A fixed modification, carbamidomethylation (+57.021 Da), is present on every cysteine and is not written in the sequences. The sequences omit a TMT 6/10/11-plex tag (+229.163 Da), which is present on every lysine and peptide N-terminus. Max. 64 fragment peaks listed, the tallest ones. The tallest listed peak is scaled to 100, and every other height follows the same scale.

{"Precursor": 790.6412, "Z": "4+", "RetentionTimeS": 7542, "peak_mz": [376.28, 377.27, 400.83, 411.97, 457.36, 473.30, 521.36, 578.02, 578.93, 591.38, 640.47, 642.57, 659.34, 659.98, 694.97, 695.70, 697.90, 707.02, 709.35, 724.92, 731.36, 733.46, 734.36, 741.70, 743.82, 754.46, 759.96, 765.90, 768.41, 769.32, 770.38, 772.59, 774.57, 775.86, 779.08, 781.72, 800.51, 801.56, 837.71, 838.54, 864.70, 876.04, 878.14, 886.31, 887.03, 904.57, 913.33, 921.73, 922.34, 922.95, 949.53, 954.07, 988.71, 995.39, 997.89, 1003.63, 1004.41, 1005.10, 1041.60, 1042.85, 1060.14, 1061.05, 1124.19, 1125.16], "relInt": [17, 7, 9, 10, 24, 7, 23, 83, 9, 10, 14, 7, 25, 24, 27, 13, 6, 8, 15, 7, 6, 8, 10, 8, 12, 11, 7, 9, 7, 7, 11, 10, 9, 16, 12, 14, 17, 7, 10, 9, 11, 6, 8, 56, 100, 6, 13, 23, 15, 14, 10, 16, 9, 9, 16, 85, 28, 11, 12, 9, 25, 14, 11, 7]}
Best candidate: no reliable match

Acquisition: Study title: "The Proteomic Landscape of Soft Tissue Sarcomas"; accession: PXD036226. The analysed material came from Homo sapiens. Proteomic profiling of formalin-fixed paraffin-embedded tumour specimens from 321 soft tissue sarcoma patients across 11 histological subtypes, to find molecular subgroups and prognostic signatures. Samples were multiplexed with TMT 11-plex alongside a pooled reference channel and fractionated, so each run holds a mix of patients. Digestion: trypsin. The fragmentation method was CID, and the measurements were made on Orbitrap Fusion Lumos. Fragment masses are of low resolution, good to about 0.5 m/z.